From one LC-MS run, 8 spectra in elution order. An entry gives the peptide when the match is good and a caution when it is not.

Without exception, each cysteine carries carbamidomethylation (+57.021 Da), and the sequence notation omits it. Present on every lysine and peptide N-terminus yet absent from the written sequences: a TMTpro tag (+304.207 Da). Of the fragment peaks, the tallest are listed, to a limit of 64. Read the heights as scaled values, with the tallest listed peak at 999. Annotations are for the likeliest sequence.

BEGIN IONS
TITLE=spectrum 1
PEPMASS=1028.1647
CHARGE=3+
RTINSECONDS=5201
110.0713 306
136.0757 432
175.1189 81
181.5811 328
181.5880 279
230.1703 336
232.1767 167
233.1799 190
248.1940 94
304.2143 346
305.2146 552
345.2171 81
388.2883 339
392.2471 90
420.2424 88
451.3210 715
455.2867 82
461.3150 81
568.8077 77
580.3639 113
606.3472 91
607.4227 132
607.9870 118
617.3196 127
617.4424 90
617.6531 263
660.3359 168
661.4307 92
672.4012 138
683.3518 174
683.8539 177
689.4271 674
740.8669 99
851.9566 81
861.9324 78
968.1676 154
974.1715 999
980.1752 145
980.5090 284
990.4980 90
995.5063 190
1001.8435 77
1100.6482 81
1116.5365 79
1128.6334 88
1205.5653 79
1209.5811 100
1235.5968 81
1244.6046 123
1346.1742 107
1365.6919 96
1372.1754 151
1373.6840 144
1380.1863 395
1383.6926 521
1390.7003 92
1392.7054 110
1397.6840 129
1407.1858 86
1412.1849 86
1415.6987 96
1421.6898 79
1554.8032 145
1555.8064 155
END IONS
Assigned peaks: [(451.3210, "y1"), (607.4227, "y2"), (304.2143, "y2(2+)"), (1365.6919, "y8"), (683.3518, "y8(2+)"), (740.8669, "y9(2+)"), (861.9324, "y11(2+)"), (461.3150, "b1"), (689.4271, "b3"), (345.2171, "b3(2+)"), (1205.5653, "y17-H3PO4(2+)"), (672.4012, "b3-NH3"), (1128.6334, "b7-CH4SO"), (661.4307, "a3"), (136.0757, "imm(Y)"), (305.2146, "tag ion"), (683.8539, "y8(2+) iso1")]
What it could be:
#1 RLDM(ox)LNES(ph)LEDTESYYDRK with an M+1 precursor, 80%
#2 other, 20%

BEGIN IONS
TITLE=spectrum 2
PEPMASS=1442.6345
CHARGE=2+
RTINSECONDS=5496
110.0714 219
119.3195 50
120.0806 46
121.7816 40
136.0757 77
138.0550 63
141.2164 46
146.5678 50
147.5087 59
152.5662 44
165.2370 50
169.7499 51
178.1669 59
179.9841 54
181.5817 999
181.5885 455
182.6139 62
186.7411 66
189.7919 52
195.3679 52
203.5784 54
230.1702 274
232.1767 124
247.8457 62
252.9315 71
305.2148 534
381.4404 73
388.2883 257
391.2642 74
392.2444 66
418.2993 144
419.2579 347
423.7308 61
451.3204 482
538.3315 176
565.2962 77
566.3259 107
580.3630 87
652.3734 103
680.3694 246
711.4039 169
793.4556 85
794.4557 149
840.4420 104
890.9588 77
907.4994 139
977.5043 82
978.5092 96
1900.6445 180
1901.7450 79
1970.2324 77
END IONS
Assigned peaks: [(451.3204, "y1"), (580.3630, "y2"), (711.4039, "y3"), (840.4420, "y4"), (977.5043, "y5"), (419.2579, "b1"), (566.3259, "b2"), (680.3694, "b3"), (793.4556, "b4"), (907.4994, "b5"), (391.2642, "a1"), (538.3315, "a2"), (652.3734, "a3"), (110.0714, "imm(H)"), (120.0806, "imm(F)"), (136.0757, "imm(Y)"), (305.2148, "tag ion"), (794.4557, "b4 iso1"), (978.5092, "y5 iso1")]
What it could be:
#1 NFNLNS(ph)S(ph)TGTNEYHEMEK with an M+1 precursor, 25%
#2 NFNLNS(ph)STGTNEY(ph)HEMEK with an M+1 precursor, 10%
#3 NFNLNS(ph)STGT(ph)NEYHEMEK with an M+1 precursor, 10%
#4 NFNLNS(ph)ST(ph)GTNEYHEMEK with an M+1 precursor, 10%
#5 other, 45%
Same sequence; the site is what is uncertain.

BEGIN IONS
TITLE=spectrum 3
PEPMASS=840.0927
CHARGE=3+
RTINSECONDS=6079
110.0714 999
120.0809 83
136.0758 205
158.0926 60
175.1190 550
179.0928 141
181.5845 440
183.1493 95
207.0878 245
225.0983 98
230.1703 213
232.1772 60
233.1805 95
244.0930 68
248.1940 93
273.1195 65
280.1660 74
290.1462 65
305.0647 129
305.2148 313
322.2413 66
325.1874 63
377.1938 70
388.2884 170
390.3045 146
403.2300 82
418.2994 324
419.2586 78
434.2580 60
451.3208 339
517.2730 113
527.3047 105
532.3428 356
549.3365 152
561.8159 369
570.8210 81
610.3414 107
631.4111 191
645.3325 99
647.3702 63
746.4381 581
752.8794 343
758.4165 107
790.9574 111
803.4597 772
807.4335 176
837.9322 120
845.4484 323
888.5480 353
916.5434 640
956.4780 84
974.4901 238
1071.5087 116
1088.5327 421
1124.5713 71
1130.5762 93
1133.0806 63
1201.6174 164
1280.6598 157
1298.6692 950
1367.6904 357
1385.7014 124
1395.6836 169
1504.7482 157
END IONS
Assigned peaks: [(175.1190, "y1"), (290.1462, "y2"), (403.2300, "y3"), (517.2730, "y4"), (645.3325, "y5"), (758.4165, "y6"), (845.4484, "y7"), (974.4901, "y8"), (1088.5327, "y9"), (1201.6174, "y10"), (1298.6692, "y11"), (418.2994, "b1"), (532.3428, "b2"), (631.4111, "b3"), (746.4381, "b4"), (803.4597, "b5"), (916.5434, "b6"), (527.3047, "b7(2+)"), (158.0926, "y1-NH3"), (273.1195, "y2-NH3"), (956.4780, "y8-H2O"), (1071.5087, "y9-NH3"), (1280.6598, "y11-H2O"), (1367.6904, "y12-H3PO4"), (1504.7482, "y13-H3PO4"), (752.8794, "y13-H3PO4(2+)"), (837.9322, "y15-H3PO4(2+)"), (561.8159, "b8-H3PO4(2+)"), (610.3414, "b9-H3PO4(2+)"), (390.3045, "a1"), (888.5480, "a6"), (807.4335, "prec-H3PO4(3+)"), (244.0930, "int. NE"), (305.0647, "int. HS(ph)"), (325.1874, "int. PLN"), (110.0714, "imm(H)"), (305.2148, "tag ion")]
What it could be:
#1 INVN(deam)GIHS(ph)PLNESLQNLDR, 90%
Mass error: +0.5 ppm
Protein: Protein CAF40, putative (PF3D7_0507600, Q8I427)

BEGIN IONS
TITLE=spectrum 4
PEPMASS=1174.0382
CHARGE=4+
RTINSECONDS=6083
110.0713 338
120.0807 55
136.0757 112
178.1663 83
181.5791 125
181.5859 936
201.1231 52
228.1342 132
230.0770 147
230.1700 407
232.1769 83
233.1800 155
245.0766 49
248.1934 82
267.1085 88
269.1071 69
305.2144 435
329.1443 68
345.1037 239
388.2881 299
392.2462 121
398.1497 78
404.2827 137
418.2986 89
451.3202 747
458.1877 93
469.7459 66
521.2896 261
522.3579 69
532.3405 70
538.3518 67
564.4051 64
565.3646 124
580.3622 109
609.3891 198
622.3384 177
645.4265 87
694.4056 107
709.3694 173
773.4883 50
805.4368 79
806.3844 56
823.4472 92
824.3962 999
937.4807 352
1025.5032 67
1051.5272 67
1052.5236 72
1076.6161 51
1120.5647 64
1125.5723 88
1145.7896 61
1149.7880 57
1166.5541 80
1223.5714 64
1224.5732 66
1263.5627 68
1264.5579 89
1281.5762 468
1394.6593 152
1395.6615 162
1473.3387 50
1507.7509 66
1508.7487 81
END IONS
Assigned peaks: [(451.3202, "y1"), (580.3622, "y2"), (694.4056, "y3"), (823.4472, "y4"), (469.7459, "y5(2+)"), (1025.5032, "y6"), (392.2462, "b1"), (521.2896, "b2"), (622.3384, "b3"), (709.3694, "b4"), (824.3962, "b5"), (937.4807, "b6"), (1051.5272, "b7"), (1166.5541, "b8"), (1281.5762, "b9"), (1394.6593, "b10"), (1507.7509, "b11"), (805.4368, "y4-H2O"), (1223.5714, "y8-H3PO4"), (806.3844, "b5-H2O"), (1263.5627, "b9-H2O"), (1264.5579, "b9-NH3"), (228.1342, "int. IN"), (230.0770, "int. ND"), (245.0766, "int. DE"), (267.1085, "int. HE"), (269.1071, "int. MH"), (329.1443, "int. NVD"), (345.1037, "int. NDD"), (398.1497, "int. MHE"), (458.1877, "int. DIND"), (110.0713, "imm(H)"), (120.0807, "imm(F)"), (305.2144, "tag ion"), (1052.5236, "b7 iso1"), (1224.5732, "y8-H3PO4 iso1"), (1395.6615, "b10 iso1"), (1508.7487, "b11 iso1")]
What it could be:
#1 SETSDINDDLINVDMHEFSNNEKDES(ph)SDENEK with an M+1 precursor, 70%
#2 SETSDINDDLINVDMHEFS(ph)NNEKDESSDENEK with an M+1 precursor, 20%
#3 SETSDINDDLINVDMHEFSNNEKDESS(ph)DENEK with an M+1 precursor, 5%
Same sequence; the site is what is uncertain.
Protein: GPCR-like receptor SR25 (PF3D7_0713400, Q8IBW3)

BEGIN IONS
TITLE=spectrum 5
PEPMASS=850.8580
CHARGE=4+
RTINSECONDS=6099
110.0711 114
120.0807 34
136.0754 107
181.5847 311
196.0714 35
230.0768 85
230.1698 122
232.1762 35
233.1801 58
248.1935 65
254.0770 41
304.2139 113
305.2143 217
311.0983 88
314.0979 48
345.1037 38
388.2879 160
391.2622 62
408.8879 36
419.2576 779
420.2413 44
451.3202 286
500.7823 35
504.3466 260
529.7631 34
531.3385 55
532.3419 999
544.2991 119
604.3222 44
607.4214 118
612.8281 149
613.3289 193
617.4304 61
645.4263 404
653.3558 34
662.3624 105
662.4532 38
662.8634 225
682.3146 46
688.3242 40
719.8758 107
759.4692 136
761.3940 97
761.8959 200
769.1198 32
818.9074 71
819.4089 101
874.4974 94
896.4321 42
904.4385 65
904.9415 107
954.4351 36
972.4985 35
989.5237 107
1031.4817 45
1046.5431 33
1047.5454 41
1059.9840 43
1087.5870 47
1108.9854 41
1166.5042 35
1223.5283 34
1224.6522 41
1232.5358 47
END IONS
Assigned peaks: [(451.3202, "y1"), (607.4214, "y2"), (304.2139, "y2(2+)"), (500.7823, "y5(2+)"), (1087.5870, "y6"), (544.2991, "y6(2+)"), (1224.6522, "y7"), (612.8281, "y7(2+)"), (408.8879, "y7(3+)"), (662.3624, "y8(2+)"), (719.8758, "y9(2+)"), (419.2576, "b1"), (532.3419, "b2"), (645.4263, "b3"), (759.4692, "b4"), (874.4974, "b5"), (989.5237, "b6"), (1046.5431, "b7"), (653.3558, "y8-H2O(2+)"), (761.3940, "y10-H3PO4(2+)"), (818.9074, "y11-H3PO4(2+)"), (904.4385, "y13-H3PO4(2+)"), (972.4985, "b6-NH3"), (391.2622, "a1"), (504.3466, "a2"), (617.4304, "a3"), (230.0768, "int. ND"), (345.1037, "int. NDD"), (110.0711, "imm(H)"), (120.0807, "imm(F)"), (305.2143, "tag ion"), (613.3289, "y7(2+) iso1"), (819.4089, "y11-H3PO4(2+) iso1"), (904.9415, "y13-H3PO4(2+) iso1"), (1047.5454, "b7 iso1")]
What it could be:
#1 NILNDDGS(ph)S(ph)DGNDT(ph)DVHSMFDRK, 95%
Mass error: +0.4 ppm
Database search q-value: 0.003
Protein: cAMP-dependent protein kinase regulatory subunit (PF3D7_1223100, Q7KQK0)

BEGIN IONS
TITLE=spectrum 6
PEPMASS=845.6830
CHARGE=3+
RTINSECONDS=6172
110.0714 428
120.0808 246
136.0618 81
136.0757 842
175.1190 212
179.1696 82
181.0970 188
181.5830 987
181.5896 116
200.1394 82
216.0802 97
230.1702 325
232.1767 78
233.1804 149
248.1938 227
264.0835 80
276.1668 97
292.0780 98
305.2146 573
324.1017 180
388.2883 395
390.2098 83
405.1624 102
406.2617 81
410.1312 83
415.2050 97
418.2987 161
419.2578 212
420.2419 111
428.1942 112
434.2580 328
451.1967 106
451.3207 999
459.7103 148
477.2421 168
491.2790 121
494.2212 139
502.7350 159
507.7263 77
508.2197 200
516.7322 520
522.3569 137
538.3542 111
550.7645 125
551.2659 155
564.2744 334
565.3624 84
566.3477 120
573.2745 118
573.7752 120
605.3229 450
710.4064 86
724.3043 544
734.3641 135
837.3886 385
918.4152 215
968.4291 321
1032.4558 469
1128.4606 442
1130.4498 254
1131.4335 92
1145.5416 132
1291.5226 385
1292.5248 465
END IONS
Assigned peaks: [(175.1190, "y1"), (276.1668, "y2"), (390.2098, "y3"), (477.2421, "y4"), (564.2744, "y5"), (724.3043, "y6"), (837.3886, "y7"), (968.4291, "y8"), (1128.4606, "y9"), (1291.5226, "y10"), (434.2580, "b1"), (491.2790, "b2"), (605.3229, "b3"), (734.3641, "b4"), (918.4152, "b6-H3PO4"), (1032.4558, "b7-H3PO4"), (1145.5416, "b8-H3PO4"), (406.2617, "a1"), (405.1624, "int. CML"), (136.0757, "imm(Y)"), (305.2146, "tag ion"), (1292.5248, "y10 iso1")]
What it could be:
#1 EGNES(ph)DNIYCMLCSSNTR with an M+1 precursor, 99%
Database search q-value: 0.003
Protein: Plasmodium RESA N-terminal domain-containing protein (PF3D7_0401800, Q8I207)

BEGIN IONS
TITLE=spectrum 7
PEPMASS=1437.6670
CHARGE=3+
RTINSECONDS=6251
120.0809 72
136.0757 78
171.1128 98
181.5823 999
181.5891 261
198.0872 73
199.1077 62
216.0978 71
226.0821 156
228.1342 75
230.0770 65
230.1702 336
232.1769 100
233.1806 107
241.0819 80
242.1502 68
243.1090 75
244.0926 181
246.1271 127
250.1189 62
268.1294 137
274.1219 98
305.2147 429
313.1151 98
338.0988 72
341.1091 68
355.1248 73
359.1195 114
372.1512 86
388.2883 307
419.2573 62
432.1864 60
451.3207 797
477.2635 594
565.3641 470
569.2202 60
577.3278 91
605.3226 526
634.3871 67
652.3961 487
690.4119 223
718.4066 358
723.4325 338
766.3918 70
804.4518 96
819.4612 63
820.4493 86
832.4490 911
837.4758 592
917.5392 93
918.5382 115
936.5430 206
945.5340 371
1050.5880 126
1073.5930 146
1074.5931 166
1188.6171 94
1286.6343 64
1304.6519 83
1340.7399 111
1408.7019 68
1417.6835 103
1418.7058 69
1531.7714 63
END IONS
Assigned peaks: [(451.3207, "y1"), (565.3641, "y2"), (652.3961, "y3"), (723.4325, "y4"), (837.4758, "y5"), (936.5430, "y6"), (1050.5880, "y7"), (1408.7019, "y10"), (477.2635, "b2"), (605.3226, "b3"), (718.4066, "b4"), (832.4490, "b5"), (945.5340, "b6"), (1073.5930, "b7"), (1188.6171, "b8"), (1417.6835, "b10"), (634.3871, "y3-H2O"), (819.4612, "y5-H2O"), (820.4493, "y5-NH3"), (918.5382, "y6-H2O"), (577.3278, "a3"), (690.4119, "a4"), (804.4518, "a5"), (917.5392, "a6"), (171.1128, "int. PT-CO"), (198.0872, "int. SQ-H2O"), (199.1077, "int. PT"), (216.0978, "int. SQ"), (228.1342, "int. LN"), (230.0770, "int. DN"), (242.1502, "int. QL"), (243.1090, "int. QN"), (244.0926, "int. DQ"), (246.1271, "int. LC-CO"), (274.1219, "int. LC"), (359.1195, "int. QDD"), (372.1512, "int. QNE"), (120.0809, "imm(F)"), (305.2147, "tag ion"), (1074.5931, "b7 iso1")]
What it could be:
#1 GDQLNIQDDNLCIQNEPTS(ph)FSQDNENVNASNK with an M+1 precursor, 40%
#2 GDQLNIQDDNLCIQNEPTSFS(ph)QDNENVNASNK with an M+1 precursor, 35%
#3 GDQLNIQDDNLCIQNEPT(ph)SFSQDNENVNASNK with an M+1 precursor, 20%
Same sequence; the site is what is uncertain.
Protein: AP2 domain transcription factor AP2-O, putative (PF3D7_1143100, Q8IHT5)

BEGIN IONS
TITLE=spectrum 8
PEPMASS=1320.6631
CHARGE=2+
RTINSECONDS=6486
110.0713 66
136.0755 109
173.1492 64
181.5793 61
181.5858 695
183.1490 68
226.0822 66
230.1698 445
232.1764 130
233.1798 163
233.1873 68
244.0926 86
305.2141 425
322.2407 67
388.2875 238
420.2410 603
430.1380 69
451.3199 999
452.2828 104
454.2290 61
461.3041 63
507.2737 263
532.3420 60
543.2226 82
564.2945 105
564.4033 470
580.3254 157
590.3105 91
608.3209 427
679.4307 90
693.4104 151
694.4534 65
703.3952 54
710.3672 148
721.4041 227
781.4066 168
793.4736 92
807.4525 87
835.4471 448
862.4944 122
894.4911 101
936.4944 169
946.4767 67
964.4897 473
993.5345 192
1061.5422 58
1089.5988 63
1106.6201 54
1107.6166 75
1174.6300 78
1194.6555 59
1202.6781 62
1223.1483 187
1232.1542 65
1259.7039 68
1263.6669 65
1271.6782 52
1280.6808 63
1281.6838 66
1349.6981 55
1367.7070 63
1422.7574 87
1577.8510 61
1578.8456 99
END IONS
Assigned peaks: [(451.3199, "y1"), (564.4033, "y2"), (679.4307, "y3"), (793.4736, "y4"), (420.2410, "b1"), (507.2737, "b2"), (608.3209, "b3"), (721.4041, "b4"), (835.4471, "b5"), (964.4897, "b6"), (1061.5422, "b7"), (1174.6300, "b8"), (862.4944, "y5-H3PO4"), (993.5345, "y6-H3PO4"), (1106.6201, "y7-H3PO4"), (1280.6808, "y9-H3PO4"), (1367.7070, "y10-H3PO4"), (1577.8510, "y12-H3PO4"), (590.3105, "b3-H2O"), (703.3952, "b4-H2O"), (946.4767, "b6-H2O"), (580.3254, "a3"), (693.4104, "a4"), (807.4525, "a5"), (936.4944, "a6"), (226.0822, "int. NE-H2O"), (244.0926, "int. NE"), (454.2290, "int. LNEP"), (305.2141, "tag ion"), (1107.6166, "y7-H3PO4 iso1"), (1281.6838, "y9-H3PO4 iso1"), (1578.8456, "y12-H3PO4 iso1")]
What it could be:
#1 DSTLNEPISSSLMS(ph)NDIK with an M+1 precursor, 99%
Protein: Uncharacterized protein (PF3D7_0910200, Q8I350)

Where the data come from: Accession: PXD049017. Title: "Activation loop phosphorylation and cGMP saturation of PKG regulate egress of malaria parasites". This sample is of Plasmodium falciparum 3D7 origin. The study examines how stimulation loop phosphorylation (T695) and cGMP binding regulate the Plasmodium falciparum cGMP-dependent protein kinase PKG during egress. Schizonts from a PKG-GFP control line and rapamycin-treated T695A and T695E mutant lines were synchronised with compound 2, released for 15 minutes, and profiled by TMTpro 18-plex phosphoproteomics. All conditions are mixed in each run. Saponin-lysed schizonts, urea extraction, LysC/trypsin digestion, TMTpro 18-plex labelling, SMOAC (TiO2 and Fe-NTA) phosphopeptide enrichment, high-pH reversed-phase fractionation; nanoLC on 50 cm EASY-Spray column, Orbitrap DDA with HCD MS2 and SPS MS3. Sample conditions: strain: 3D7; material: schizonts; treatment: compound 2 for 2 h then washout for 15 min; extract: phosphopeptides (SMOAC TiO2 and Fe-NTA), high pH reversed-phase fraction; tmt mix: PKG-GFP control, pkg T695A and pkg T695E lines (rapamycin treated), 3 biological x 2 technical replicates; fraction: 4. Proteolysis: trypsin. Mass spectrometer Orbitrap Eclipse, fragmentation HCD.